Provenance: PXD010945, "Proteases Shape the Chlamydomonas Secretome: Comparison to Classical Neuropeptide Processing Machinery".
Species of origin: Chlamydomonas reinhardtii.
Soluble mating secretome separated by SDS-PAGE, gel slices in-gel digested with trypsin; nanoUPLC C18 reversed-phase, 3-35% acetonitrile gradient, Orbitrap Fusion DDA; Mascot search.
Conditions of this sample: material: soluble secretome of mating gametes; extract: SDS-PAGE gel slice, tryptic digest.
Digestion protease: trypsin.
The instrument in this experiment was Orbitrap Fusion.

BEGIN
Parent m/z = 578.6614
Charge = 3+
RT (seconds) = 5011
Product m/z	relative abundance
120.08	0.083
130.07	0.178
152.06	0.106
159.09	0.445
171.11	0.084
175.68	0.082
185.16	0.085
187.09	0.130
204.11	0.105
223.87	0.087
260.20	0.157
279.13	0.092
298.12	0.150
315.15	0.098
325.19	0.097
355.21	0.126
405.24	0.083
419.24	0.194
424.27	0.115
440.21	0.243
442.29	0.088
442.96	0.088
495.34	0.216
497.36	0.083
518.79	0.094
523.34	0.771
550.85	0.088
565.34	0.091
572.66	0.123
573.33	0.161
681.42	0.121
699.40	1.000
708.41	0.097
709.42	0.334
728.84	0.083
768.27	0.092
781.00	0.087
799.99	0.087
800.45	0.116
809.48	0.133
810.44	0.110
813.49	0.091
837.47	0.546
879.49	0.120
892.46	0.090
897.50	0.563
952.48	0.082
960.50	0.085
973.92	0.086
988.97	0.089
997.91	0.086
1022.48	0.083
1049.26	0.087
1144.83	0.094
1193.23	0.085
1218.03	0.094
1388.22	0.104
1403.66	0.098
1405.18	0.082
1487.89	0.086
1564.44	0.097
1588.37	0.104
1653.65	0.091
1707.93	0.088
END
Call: GRPLVWQPTPGAVDLK
Confidence: 0.90
Formula: C80H128N22O21 | Calculated mass: 1732.9624 Da | Explained intensity: 57% | Backbone bonds with an ion: 7 of 15 | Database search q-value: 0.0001 | Taxon: Chlamydomonas reinhardtii | Measured neutral mass: 1732.962 Da | Order not fixed by the main ion series: G1-L4, P10-D14, L15-K16
Fragment assignments:
| m/z | ion |
|---|---|
| 159.09 | imm. W |
| 171.11 | internal AV |
| 260.20 | y2 |
| 315.15 | internal WQ |
| 325.19 | internal PGAV |
| 355.21 | b6++ |
| 419.24 | b7++ |
| 424.27 | b4 |
| 440.21 | internal PGAVD |
| 495.34 | a5 |
| 523.34 | b5 |
| 572.66 | parent-H2O+++ |
| 681.42 | a6 |
| 699.40 | y7 |
| 709.42 | b6 |
| 800.45 | y8 |
| 809.48 | a7 |
| 837.47 | b7 |
| 879.49 | y9-H2O |
| 897.50 | y9 |